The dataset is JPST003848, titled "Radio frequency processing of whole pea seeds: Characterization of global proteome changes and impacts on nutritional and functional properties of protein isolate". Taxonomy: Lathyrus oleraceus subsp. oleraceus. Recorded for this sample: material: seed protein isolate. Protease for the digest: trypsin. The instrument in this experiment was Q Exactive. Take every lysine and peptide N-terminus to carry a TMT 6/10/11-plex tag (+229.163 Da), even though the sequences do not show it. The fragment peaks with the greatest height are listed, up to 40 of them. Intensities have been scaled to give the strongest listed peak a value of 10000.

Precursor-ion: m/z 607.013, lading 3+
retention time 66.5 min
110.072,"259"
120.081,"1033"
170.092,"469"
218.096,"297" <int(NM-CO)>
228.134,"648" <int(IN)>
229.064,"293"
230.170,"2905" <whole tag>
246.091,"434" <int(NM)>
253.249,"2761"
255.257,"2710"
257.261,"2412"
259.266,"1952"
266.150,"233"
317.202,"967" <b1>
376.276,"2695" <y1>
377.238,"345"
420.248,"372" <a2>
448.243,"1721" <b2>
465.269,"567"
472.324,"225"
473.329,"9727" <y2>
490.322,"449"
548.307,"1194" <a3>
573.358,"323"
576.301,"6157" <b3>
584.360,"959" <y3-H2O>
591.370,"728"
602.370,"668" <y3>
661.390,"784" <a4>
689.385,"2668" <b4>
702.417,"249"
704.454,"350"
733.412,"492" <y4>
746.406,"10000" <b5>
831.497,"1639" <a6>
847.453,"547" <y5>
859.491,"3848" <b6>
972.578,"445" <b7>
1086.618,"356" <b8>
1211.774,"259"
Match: SMQIGLINMEPK
Reliability: confident
PTMs: only the fixed ones
Molecular formula: C74[13C]8H141N17[15N]2O22S2
Share of listed intensity explained: 76%
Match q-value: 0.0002
Protein match: Cupin type-1 domain-containing protein (KIW84_076090, A0A9D4VX01)
Location: 40-51
Species: Pisum sativum
Order not shown by the fragments: none